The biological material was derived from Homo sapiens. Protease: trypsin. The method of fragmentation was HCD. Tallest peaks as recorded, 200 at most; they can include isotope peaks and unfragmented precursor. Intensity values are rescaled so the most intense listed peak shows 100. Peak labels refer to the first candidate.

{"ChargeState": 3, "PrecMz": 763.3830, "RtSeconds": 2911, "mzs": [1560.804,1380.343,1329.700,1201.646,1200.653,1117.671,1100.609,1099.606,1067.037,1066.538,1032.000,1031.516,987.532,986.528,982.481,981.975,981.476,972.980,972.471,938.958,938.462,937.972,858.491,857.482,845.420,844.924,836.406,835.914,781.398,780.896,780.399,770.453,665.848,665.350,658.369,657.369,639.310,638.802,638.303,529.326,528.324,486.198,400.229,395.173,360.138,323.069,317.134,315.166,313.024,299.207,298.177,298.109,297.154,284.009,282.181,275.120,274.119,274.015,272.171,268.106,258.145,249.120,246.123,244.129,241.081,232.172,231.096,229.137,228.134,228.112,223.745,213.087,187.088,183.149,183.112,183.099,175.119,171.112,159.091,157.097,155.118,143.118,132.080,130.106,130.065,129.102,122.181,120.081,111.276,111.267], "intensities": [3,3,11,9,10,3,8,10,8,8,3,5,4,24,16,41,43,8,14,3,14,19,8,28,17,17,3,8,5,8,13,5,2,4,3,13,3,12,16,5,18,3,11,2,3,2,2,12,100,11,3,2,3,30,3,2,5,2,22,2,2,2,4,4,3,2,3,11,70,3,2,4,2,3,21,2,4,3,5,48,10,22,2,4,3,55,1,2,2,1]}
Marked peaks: 175.119 y1, 272.171 y2, 400.229 y3, 528.324 y4, 657.369 y5, 770.453 y6, 857.482 y7, 986.528 y8, 1099.606 y9, 1200.653 y10, 1329.700 y11, 665.350 y11^2+, 780.399 y13^2+, 844.924 y14^2+, 981.476 y16^2+, 1066.538 y18^2+, 157.097 b2, 228.134 b3, 835.914 y14-18^2+, 972.471 y16-18^2+, 129.102 a2, 143.118 VA-28 internal, 171.112 VA internal, 213.087 ET-18 internal, 231.096 ET internal, 246.123 SW-28 internal, 258.145 EK internal, 274.119 SW internal, 360.138 ETE internal, 159.091 W immonium, 130.106 a2 13C, 229.137 b3 13C, 275.120 SW internal 13C, 529.326 y4 13C, 658.369 y5 13C, 665.848 y11^2+ 13C, 780.896 y13^2+ 13C, 781.398 y13^2+ 13C2, 845.420 y14^2+ 13C, 858.491 y7 13C, 972.980 y16-18^2+ 13C, 981.975 y16^2+ 13C, 982.481 y16^2+ 13C2, 987.532 y8 13C, 1067.037 y18^2+ 13C, 1100.609 y9 13C, 1201.646 y10 13C
Likeliest peptide: GVAVSWETEETLESLEKQPR - confident, 99%
PTMs: none | Formula: C99H158N26O36 | Matched intensity: 66% | Stretches of unproven order: G1-V2, S5-W6, T8-E9